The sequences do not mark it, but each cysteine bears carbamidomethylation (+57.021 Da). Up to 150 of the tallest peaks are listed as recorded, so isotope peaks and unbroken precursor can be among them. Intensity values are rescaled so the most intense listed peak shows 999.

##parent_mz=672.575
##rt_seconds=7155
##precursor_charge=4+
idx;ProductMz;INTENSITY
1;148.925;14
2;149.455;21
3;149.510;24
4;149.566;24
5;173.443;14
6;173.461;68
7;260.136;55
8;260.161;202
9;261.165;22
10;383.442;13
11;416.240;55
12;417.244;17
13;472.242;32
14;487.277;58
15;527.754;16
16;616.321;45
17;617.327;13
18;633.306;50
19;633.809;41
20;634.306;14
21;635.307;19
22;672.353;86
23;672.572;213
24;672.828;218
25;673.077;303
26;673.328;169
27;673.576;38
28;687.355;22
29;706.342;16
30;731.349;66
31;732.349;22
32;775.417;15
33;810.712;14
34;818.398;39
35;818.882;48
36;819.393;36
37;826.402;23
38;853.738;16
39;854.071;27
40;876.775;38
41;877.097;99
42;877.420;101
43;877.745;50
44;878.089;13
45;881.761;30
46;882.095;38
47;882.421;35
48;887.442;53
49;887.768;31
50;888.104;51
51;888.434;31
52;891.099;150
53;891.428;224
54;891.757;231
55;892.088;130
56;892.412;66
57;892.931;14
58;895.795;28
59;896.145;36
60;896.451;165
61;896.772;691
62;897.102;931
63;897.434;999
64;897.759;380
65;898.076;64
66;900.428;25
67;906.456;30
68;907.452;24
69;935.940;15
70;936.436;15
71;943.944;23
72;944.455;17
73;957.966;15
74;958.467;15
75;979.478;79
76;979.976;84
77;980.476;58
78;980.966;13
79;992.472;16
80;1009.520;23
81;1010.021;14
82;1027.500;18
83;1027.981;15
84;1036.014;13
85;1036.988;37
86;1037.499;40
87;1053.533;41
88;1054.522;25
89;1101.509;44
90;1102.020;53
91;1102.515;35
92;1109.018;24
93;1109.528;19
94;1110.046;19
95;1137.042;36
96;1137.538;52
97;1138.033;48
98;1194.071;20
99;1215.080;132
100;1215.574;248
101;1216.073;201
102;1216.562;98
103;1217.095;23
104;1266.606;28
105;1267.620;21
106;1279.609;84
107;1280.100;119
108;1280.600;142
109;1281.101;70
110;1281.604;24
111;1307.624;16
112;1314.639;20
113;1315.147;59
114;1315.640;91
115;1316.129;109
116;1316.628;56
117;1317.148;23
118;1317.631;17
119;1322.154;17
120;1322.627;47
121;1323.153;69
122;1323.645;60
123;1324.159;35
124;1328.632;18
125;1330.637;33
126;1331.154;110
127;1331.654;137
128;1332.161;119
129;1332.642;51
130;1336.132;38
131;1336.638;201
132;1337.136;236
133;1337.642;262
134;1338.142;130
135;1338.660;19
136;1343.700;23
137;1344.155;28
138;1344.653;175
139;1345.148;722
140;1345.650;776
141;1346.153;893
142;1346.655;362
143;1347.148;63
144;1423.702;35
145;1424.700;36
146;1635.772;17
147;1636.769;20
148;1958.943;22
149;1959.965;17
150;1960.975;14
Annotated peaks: 673.077 is parent^4 iso2, 1215.574 is c21^2 iso1, 672.828 is parent^4 iso1, 672.572 is parent^4, 260.161 is c2, 1216.073 is c21^2 iso2, 673.328 is parent^4 iso3, 1280.600 is c22^2 iso2, 1215.080 is c21^2, 1280.100 is c22^2 iso1, 979.976 is c17^2 iso1, 1279.609 is c22^2, 979.478 is c17^2, 1281.101 is c22^2 iso3, 731.349 is z6, 980.476 is c17^2 iso2, 487.277 is z4, 260.136 is z2, 416.240 is z3, 1102.020 is c19^2 iso1, 1137.538 is c20^2 iso1, 633.306 is z11^2, 1138.033 is c20^2 iso2, 616.321 is z5, 1101.509 is c19^2, 633.809 is z11^2 iso1, 1053.533 is c9, 818.398 is z14^2, 1036.988 is c18^2, 1137.042 is c20^2, 1424.700 is c12 iso1, 1423.702 is c12, 1102.515 is c19^2 iso2, 472.242 is c4, 906.456 is c8, 1266.606 is z11+1, 1054.522 is z9, 907.452 is c8 iso1, 1109.018 is z19^2, 732.349 is z6 iso1, 261.165 is c2 iso1, 1267.620 is z11+1 iso1, 1636.769 is z14+1, 635.307 is c5, 1109.528 is z19^2 iso1, 1027.500 is z18^2, 1635.772 is z14, 417.244 is z3 iso1, 527.754 is z9^2, 706.342 is c6, 634.306 is z11^2 iso2, 617.327 is z5+1
Putative peptide: IEDPYAISFSPWNPSVHDEAREK
Match probability: 99%
Other contenders: none
Theoretical neutral mass: 2686.2663 Da
Share of listed intensity explained: 25%
Backbone bonds with an ion: 14 of 22
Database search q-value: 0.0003
Species: Mus musculus

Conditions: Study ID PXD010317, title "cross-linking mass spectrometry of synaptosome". The sample was taken from Mus musculus. The sample: run type: fraction series; strain: C57BL/6; material: cerebellum; extract: synaptosome fraction; treatment: DSSO cross-linking; fraction: SCX fraction 18. The protease here was trypsin. Measured on LTQ Orbitrap Elite (ETD).